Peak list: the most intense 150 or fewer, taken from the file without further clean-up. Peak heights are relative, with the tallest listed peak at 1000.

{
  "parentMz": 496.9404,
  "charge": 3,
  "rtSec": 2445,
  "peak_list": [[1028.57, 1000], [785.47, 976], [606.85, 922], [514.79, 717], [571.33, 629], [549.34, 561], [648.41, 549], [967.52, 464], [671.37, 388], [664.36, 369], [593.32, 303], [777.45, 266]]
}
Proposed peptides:
1. FEALGWHVIW(+3.99)VK (confidence 0.85)
Modifications: oxidation to kynurenine on W10 | Elemental formula: C74H105N17O16 | Intensity explained: 80% | Cleavages seen: 7 of 11 | Measured neutral mass: 1487.799 Da | Order not fixed by the main ion series: G5-W6, I9-K12
Fragment matches:
y(8)(2+)	514.79
y(4)	549.34
y(9)(2+)	571.33
y(10)(2+)	606.85
y(5)	648.41
y(11)(2+)	671.37
y(6)	785.47
y(8)	1028.57

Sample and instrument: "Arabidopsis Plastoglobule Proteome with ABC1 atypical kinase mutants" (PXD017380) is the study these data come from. Origin (species): Arabidopsis thaliana. Conditions of this sample: strain: Col-0; time: 2.5 weeks growth; medium: soil, 16 hour photoperiod. Protein digestion was performed with trypsin. Which instrument? Q Exactive.